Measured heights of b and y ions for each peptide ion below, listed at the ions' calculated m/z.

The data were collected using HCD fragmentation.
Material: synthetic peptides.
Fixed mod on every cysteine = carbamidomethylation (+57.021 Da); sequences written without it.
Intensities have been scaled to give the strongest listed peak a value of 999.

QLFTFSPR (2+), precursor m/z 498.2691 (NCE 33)
```
175.1190: 200 [y1]
242.1499: 100 [b2]
272.1717: 110 [y2]
304.1635: 20 [y5++]
359.2037: 290 [y3]
389.2183: 30 [b3]
506.2722: 470 [y4]
607.3198: 649 [y5]
754.3882: 999 [y6]
867.4723: 80 [y7]
```

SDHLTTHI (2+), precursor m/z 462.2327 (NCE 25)
```
132.1019: 70 [y1]
269.1608: 160 [y2]
340.1252: 300 [b3]
361.2032: 999 [y6++]
370.2085: 60 [y3]
396.6854: 460 [b7++]
418.7167: 140 [y7++]
471.2562: 220 [y4]
584.3402: 370 [y5]
655.3046: 70 [b6]
792.3635: 100 [b7]
```

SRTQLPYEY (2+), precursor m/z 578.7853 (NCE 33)
```
182.0812: 500 [y1]
237.1270: 10 [b4++]
244.1404: 30 [b2]
293.6690: 40 [b5++]
311.1237: 40 [y2]
342.1954: 180 [b6++]
345.1881: 30 [b3]
473.2467: 290 [b4]
474.1871: 20 [y3]
488.2484: 10 [b8++]
571.2399: 120 [y4]
586.3307: 999 [b5]
683.3835: 40 [b6]
846.4468: 430 [b7]
975.4894: 370 [b8]
```

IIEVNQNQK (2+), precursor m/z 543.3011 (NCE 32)
```
147.1128: 40 [y1]
227.1754: 390 [b2]
275.1714: 30 [y2]
356.2180: 140 [b3]
389.2143: 130 [y3]
486.7591: 30 [y8++]
517.2729: 60 [y4]
631.3158: 320 [y5]
730.3842: 360 [y6]
859.4268: 999 [y7]
972.5109: 150 [y8]
```

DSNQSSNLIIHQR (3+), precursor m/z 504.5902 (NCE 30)
```
175.1190: 100 [y1]
203.0663: 130 [b2]
220.6219: 70 [y3++]
277.1639: 110 [y4++]
303.1775: 220 [y2]
317.1092: 80 [b3]
333.7059: 140 [y5++]
390.2480: 90 [y6++]
440.2365: 569 [y3]
445.1678: 50 [b4]
447.2694: 110 [y7++]
490.7854: 340 [y8++]
534.3015: 649 [y9++]
553.3205: 999 [y4]
598.3307: 170 [y10++]
655.3522: 190 [y11++]
666.4045: 589 [y5]
779.4886: 160 [y6]
846.3588: 30 [b8]
893.5316: 80 [y7]
980.5636: 150 [y8]
1067.5956: 80 [y9]
```

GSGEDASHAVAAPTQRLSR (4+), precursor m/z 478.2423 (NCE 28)
```
145.0608: 120 [b2]
175.1190: 10 [y1]
429.2512: 50 [y7++]
436.2495: 90 [y12+++]
464.7698: 50 [y8++]
465.2601: 90 [y13+++]
488.9392: 100 [y14+++]
500.2883: 180 [y9++]
527.2815: 370 [y15+++]
549.8226: 220 [y10++]
570.2957: 150 [y16+++]
585.3411: 270 [y11++]
589.3029: 999 [y17+++]
618.3135: 20 [y18+++]
653.8705: 100 [y12++]
697.3866: 70 [y13++]
732.9052: 20 [y14++]
790.4186: 50 [y15++]
```

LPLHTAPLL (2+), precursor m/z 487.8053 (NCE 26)
```
132.1019: 849 [y1]
211.1441: 150 [b2]
245.1860: 170 [y2]
317.1896: 80 [b6++]
342.2387: 320 [y3]
365.7159: 849 [b7++]
422.2580: 140 [b8++]
431.2633: 100 [y8++]
562.3348: 70 [b5]
633.3719: 859 [b6]
730.4246: 270 [b7]
843.5087: 999 [b8]
861.5193: 140 [y8]
```

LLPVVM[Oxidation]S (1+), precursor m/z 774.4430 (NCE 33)
```
227.1754: 60 [b2]
253.0853: 110 [y2]
324.2282: 80 [b3]
352.1537: 310 [y3]
423.2966: 80 [b4]
451.2221: 10 [y4]
522.3650: 70 [b5]
548.2748: 999 [y5]
661.3589: 20 [y6]
669.4004: 40 [b6]
```

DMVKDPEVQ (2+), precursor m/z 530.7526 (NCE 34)
```
147.0764: 999 [y1]
246.1448: 190 [y2]
247.0747: 200 [b2]
346.1431: 60 [b3]
472.2402: 100 [y4]
474.2381: 40 [b4]
587.2672: 10 [y5]
589.2650: 280 [b5]
715.3621: 100 [y6]
814.4305: 90 [y7]
815.3604: 220 [b7]
914.4288: 120 [b8]
```

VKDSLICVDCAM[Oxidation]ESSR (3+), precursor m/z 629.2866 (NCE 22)
```
175.1190: 40 [y1]
228.1707: 50 [b2]
262.1510: 50 [y2]
313.1341: 70 [y5++]
343.1976: 10 [b3]
348.6527: 60 [y6++]
349.1830: 110 [y3]
408.7178: 140 [b7++]
428.6680: 200 [y7++]
430.2296: 30 [b4]
458.2520: 50 [b8++]
478.2256: 220 [y4]
486.1815: 190 [y8++]
515.7655: 160 [b9++]
535.7157: 150 [y9++]
543.3137: 180 [b5]
595.7808: 60 [b10++]
615.7310: 999 [y10++]
625.2610: 320 [y5]
631.2994: 40 [b11++]
656.3978: 519 [b6]
672.2731: 220 [y11++]
696.2981: 310 [y6]
704.8171: 70 [b12++]
728.8151: 10 [y12++]
769.3384: 50 [b13++]
816.4284: 200 [b7]
829.8445: 30 [y14++]
856.3287: 250 [y7]
893.8920: 30 [y15++]
915.4968: 100 [b8]
971.3557: 470 [y8]
1030.5238: 80 [b9]
1070.4241: 130 [y9]
1190.5544: 10 [b10]
1230.4547: 50 [y10]
1261.5916: 20 [b11]
```